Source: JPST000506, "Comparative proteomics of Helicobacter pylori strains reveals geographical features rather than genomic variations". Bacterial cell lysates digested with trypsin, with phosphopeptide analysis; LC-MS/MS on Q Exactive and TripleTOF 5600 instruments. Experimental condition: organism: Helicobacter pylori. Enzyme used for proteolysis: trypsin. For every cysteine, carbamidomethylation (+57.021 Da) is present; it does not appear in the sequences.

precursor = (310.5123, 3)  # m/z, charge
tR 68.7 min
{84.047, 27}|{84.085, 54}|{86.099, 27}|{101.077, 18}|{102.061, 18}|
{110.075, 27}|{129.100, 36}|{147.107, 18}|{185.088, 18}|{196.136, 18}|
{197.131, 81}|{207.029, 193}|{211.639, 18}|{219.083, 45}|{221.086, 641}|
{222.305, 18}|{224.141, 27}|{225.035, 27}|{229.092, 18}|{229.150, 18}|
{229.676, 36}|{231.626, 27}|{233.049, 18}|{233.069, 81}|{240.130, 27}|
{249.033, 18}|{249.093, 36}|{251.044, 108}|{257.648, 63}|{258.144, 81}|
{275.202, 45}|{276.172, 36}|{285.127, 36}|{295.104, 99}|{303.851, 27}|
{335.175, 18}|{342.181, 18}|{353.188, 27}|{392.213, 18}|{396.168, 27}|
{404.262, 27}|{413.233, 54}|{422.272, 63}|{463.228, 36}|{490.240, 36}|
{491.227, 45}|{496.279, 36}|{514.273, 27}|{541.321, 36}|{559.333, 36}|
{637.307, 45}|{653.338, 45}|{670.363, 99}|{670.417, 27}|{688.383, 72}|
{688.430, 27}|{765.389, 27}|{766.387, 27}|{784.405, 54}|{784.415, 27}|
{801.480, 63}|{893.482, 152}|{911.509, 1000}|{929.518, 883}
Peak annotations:
m/z 275.202: y2+ +KK
m/z 422.272: y3+ +F
m/z 211.639: y3++
m/z 559.333: y4+ +H
m/z 688.383: y5+ +E
m/z 801.480: y6+ +L
m/z 392.213: b6++
m/z 129.100: y1-H2O+
m/z 404.262: y3-H2O+
m/z 541.321: y4-H2O+
m/z 670.363: y5-H2O+
m/z 784.415: y6-NH3+
m/z 224.141: b2-H2O+
m/z 353.188: b3-H2O+
m/z 490.240: b4-H2O+
m/z 491.227: b4-NH3+
m/z 637.307: b5-H2O+
m/z 765.389: b6-H2O+
m/z 766.387: b6-NH3+
m/z 929.518: parent+
Peptide matches:
- QLEHFKK (very likely)
Mods: none | Formula: C43H68N12O11 | Calculated monoisotopic mass: 928.5131 Da | Intensity explained: 32% | Backbone bonds with an ion: 6 of 6 | Protein: Catalase (katA, P77872) | Observed mass: 928.515 Da | Stretches of unproven order: none